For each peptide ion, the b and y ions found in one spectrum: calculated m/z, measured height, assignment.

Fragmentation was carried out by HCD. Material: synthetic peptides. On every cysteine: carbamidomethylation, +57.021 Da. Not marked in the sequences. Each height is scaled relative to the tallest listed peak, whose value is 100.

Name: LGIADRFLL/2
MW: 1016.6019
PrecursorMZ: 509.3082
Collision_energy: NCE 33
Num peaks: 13
132.10 7 y1
171.11 16 b2
245.19 3 y2
284.20 8 b3
424.26 3 y7²⁺
548.36 8 y4
626.36 7 b6
663.38 25 y5
734.42 100 y6
773.43 24 b7
847.50 30 y7
886.51 8 b8
904.53 73 y8

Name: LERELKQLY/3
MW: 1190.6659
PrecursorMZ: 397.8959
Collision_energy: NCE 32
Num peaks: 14
182.08 100 y1
243.13 9 b2
295.17 15 y2
385.23 14 b6²⁺
399.24 20 b3
449.26 48 b7²⁺
475.28 4 y7²⁺
505.80 9 b8²⁺
528.28 53 b4
539.80 5 y8²⁺
551.32 6 y4
641.36 51 b5
769.46 81 b6
897.52 16 b7

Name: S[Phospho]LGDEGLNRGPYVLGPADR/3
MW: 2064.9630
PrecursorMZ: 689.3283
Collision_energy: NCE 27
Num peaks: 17
175.12 9 y1
258.13 4 y5²⁺
281.09 11 b2
314.67 10 y6²⁺
338.11 4 b3
458.24 25 y4
515.26 74 y5
600.83 6 y11²⁺
628.34 55 y6
657.85 25 y12²⁺
714.39 23 y13²⁺
742.90 90 y14²⁺
807.42 51 y15²⁺
864.94 82 y16²⁺
890.47 5 y8
893.45 100 y17²⁺
949.99 9 y18²⁺

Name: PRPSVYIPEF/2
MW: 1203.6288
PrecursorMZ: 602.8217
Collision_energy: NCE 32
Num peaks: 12
166.09 14 y1
254.16 9 b2
295.13 6 y2
350.69 4 b6²⁺
392.18 67 y3
407.23 3 b7²⁺
455.76 1 b8²⁺
505.27 3 y4
537.31 10 b5
700.38 57 b6
813.46 100 b7
1039.56 12 b9

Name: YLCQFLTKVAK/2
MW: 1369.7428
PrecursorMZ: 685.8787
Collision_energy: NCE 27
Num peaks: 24
147.11 17 y1
218.15 23 y2
277.15 24 b2
317.22 11 y3
437.19 19 b3
445.31 8 y4
527.77 3 b8²⁺
546.36 17 y5
547.80 100 y9²⁺
565.24 6 b4
577.31 2 b9²⁺
604.35 32 y10²⁺
612.83 2 b10²⁺
659.45 21 y6
712.31 7 b5
806.51 29 y7
825.40 5 b6
926.44 4 b7
934.57 26 y8
1054.54 4 b8
1094.60 51 y9
1153.61 12 b9
1207.69 2 y10
1224.64 12 b10

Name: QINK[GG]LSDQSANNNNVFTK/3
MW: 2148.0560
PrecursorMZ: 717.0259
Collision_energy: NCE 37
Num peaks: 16
147.11 48 y1
242.15 18 b2
248.16 65 y2
395.23 100 y3
494.30 27 y4
598.33 5 b4
608.34 23 y5
722.38 30 y6
836.43 32 y7
897.44 3 y15²⁺
913.47 5 b7
950.47 47 y8
951.46 15 b16²⁺
1021.51 23 y9
1108.54 21 y10
1438.66 7 y13

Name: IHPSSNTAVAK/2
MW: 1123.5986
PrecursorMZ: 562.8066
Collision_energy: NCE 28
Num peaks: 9
147.11 1 y1
218.15 2 y2
251.15 65 b2
437.74 8 y9²⁺
506.26 10 y10²⁺
690.38 2 y7
777.41 3 y8
874.46 100 y9
907.46 1 b9

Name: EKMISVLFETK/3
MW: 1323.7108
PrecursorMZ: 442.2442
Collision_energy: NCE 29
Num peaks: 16
147.11 17 y1
248.16 66 y2
258.14 8 b2
262.64 5 y4²⁺
319.18 9 y5²⁺
377.20 20 y3
389.19 6 b3
401.23 2 b7²⁺
502.27 3 b4
524.27 100 y4
589.30 14 b5
637.36 75 y5
688.37 16 b6
736.42 9 y6
801.45 1 b7
823.46 2 y7